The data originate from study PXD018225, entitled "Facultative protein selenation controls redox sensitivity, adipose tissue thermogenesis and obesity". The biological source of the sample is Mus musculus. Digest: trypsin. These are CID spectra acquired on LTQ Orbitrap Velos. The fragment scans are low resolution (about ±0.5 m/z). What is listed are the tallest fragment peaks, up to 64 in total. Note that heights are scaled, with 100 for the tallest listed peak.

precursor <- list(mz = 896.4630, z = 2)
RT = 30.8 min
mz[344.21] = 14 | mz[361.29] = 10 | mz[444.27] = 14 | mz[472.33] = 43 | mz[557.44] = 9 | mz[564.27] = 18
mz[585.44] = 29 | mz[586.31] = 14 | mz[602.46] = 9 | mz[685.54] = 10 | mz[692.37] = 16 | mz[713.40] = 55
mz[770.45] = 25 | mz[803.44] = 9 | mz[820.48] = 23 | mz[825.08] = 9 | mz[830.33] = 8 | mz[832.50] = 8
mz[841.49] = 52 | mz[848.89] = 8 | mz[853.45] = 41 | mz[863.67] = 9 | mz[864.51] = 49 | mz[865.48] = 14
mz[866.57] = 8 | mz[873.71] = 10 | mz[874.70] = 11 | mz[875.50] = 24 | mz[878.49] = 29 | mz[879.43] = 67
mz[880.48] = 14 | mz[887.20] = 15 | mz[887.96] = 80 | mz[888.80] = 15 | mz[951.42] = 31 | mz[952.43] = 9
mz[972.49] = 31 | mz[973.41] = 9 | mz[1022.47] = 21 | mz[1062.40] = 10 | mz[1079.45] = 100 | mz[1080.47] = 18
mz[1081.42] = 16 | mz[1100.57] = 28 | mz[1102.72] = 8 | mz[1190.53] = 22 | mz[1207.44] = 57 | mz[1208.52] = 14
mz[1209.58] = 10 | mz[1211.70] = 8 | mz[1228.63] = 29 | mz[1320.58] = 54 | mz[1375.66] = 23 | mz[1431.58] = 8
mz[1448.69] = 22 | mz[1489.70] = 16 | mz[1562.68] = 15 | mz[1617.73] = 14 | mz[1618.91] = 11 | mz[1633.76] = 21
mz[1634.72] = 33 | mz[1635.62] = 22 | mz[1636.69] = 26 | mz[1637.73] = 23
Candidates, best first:
- [TMT6plex]-NQLQGAMQQFNQR [confident]
Formula: C72[13C]4H123N24[15N]O23S
Mass error: +3.7 ppm
Matched intensity: 57%
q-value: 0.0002
Source protein: NEDD4-like E3 ubiquitin-protein ligase WWP1 (Wwp1, Q8BZZ3)
Taxon: Mus musculus
Precursor neutral mass: 1790.911 Da
Annotation: 344.21 -> b1; 444.27 -> a2; 472.33 -> b2; 557.44 -> a3; 564.27 -> y4; 585.44 -> b3; 586.31 -> b3 isotope; 692.37 -> y5; 713.40 -> b4; 770.45 -> b5; 820.48 -> y6; 841.49 -> b6; 951.42 -> y7; 952.43 -> y7 isotope; 972.49 -> b7; 973.41 -> b7 isotope; 1022.47 -> y8; 1079.45 -> y9; 1080.47 -> y9 isotope; 1100.57 -> b8; 1190.53 -> y10-NH3; 1207.44 -> y10; 1208.52 -> y10 isotope; 1211.70 -> b9-NH3; 1228.63 -> b9; 1320.58 -> y11; 1375.66 -> b10; 1431.58 -> y12-NH3; 1448.69 -> y12; 1489.70 -> b11; 1617.73 -> b12; 1618.91 -> b12 isotope